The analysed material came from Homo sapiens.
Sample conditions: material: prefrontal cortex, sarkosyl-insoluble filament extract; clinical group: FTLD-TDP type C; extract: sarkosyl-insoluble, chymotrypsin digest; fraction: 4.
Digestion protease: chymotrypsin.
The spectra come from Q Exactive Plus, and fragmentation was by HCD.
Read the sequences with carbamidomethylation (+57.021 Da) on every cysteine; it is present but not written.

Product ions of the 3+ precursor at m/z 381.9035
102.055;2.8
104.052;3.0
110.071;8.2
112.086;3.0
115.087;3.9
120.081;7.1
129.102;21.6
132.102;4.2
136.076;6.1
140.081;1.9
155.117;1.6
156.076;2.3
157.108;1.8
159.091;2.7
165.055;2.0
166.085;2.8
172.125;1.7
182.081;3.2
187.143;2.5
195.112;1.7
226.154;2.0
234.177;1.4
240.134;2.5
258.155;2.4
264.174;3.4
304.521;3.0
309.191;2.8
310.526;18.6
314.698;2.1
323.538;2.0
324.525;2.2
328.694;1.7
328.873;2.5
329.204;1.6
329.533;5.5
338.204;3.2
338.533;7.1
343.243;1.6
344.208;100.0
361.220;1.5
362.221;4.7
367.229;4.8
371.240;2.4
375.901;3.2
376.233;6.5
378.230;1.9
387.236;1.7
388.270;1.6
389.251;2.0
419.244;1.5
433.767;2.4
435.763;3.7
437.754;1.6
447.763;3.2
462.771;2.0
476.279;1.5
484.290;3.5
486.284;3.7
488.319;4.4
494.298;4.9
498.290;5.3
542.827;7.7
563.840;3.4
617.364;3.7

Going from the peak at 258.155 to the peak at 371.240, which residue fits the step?
Measured gap 113.085 versus residue mass 113.084: a match to leucine or isoleucine (L/I).

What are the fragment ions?
m/z 102.055: immonium E
m/z 112.086: immonium R-NH3
m/z 132.102: y1
m/z 258.155: b2
m/z 264.174: b4²⁺
m/z 328.694: b5²⁺
m/z 343.243: a3
m/z 371.240: b3
m/z 375.901: precursor-H2O³⁺
m/z 376.233: precursor-NH3³⁺
m/z 378.230: b6²⁺
m/z 387.236: y6²⁺
m/z 389.251: y3
m/z 447.763: b7-NH3²⁺
m/z 488.319: y4
m/z 494.298: y8²⁺
m/z 498.290: b8-NH3²⁺
m/z 617.364: y5

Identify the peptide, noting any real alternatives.
RTIREVRTL, 99%

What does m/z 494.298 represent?
m/z 494.298 is assigned as y8²⁺, that is, the last 8 residues (TIREVRTL), charge 2+.

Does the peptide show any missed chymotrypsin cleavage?
Count: 0.

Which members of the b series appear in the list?
b2, b3, b4, b5 and b6.